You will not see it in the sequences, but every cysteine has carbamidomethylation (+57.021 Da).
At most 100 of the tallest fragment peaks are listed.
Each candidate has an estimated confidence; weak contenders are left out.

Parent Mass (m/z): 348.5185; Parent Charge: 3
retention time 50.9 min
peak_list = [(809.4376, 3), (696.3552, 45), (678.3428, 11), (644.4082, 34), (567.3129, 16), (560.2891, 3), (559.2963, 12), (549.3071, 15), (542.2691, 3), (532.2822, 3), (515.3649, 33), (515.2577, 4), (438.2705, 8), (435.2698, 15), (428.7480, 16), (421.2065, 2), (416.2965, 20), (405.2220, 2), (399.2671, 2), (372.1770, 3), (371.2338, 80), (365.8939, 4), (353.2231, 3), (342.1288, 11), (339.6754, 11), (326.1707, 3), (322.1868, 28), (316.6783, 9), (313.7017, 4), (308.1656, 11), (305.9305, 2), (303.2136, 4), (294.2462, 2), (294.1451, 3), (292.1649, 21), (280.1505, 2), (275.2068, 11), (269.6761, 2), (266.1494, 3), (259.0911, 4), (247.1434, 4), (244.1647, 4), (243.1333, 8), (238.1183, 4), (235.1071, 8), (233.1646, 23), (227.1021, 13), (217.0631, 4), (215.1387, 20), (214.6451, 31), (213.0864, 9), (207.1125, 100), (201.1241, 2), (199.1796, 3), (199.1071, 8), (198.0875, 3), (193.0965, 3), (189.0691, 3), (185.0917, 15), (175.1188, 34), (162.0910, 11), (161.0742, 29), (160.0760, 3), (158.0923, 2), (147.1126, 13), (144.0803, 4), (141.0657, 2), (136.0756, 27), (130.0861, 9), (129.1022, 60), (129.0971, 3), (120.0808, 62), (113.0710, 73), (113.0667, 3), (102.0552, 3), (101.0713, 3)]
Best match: SFIEEYKK (high, 99%)
Error: +0.2 ppm
Matched intensity: 38%
Neutral mass: 1042.534 Da
Annotation: {"147.11": "y1 +K", "275.21": "y2 +K", "438.27": "y3 +Y", "567.31": "y4 +E", "696.36": "y5 +E", "809.44": "y6 +I", "405.22": "y6 2+", "235.11": "b2 +SF", "129.10": "y1-H2O", "130.09": "y1-NH3", "549.31": "y4-H2O", "678.34": "y5-H2O", "339.68": "y5-H2O 2+", "207.11": "a2", "372.18": "int IEE", "421.21": "int EYK", "102.06": "immonium E", "120.08": "immonium F", "136.08": "immonium Y"}

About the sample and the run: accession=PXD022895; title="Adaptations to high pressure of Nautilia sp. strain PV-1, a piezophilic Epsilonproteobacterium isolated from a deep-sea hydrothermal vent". Sampled organism(s): Nautilia sp. PV-1. Experimental condition: strain: PV-1; material: cells; genome: NZ_CP026530. The peptides come from proteins digested with trypsin. The peptides were measured on Q Exactive HF.